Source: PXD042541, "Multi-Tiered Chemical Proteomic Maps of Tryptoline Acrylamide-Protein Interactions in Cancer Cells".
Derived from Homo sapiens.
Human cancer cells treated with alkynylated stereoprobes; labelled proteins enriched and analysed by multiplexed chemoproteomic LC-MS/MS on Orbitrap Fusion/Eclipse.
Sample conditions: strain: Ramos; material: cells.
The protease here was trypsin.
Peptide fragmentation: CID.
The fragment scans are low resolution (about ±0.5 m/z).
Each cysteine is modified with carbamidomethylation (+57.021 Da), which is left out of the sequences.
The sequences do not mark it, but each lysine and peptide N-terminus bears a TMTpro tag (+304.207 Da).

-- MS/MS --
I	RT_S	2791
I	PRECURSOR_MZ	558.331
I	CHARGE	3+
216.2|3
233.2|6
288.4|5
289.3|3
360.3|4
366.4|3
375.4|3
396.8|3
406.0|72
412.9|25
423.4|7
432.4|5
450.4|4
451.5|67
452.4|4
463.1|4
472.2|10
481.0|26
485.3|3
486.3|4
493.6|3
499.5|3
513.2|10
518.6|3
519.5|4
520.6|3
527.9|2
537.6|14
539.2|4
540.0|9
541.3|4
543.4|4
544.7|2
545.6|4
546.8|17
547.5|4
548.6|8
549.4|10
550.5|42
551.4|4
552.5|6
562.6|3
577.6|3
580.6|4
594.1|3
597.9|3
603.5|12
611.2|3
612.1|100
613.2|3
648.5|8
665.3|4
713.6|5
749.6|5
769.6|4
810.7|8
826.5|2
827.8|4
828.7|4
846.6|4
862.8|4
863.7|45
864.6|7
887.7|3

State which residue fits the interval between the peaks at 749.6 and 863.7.
The gap amounts to 114.1; the matching residue is asparagine (N) at residue mass 114.0.

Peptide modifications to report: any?
No, nothing to report.

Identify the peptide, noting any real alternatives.
TLETNPYVK (confident)

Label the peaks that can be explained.
406.0: y_4²⁺
451.5: y_1
452.4: y_1 isotope
463.1: y_5²⁺
472.2: b_6-H2O²⁺
481.0: b_6²⁺
513.2: y_6²⁺
519.5: b_2
550.5: y_2
551.4: y_2 isotope
612.1: b_8²⁺
648.5: b_3
713.6: y_3
749.6: b_4
810.7: y_4
863.7: b_5
864.6: b_5 isotope

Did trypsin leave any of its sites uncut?
No, none.

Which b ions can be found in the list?
b2, b3, b4, b5, b6 and b8.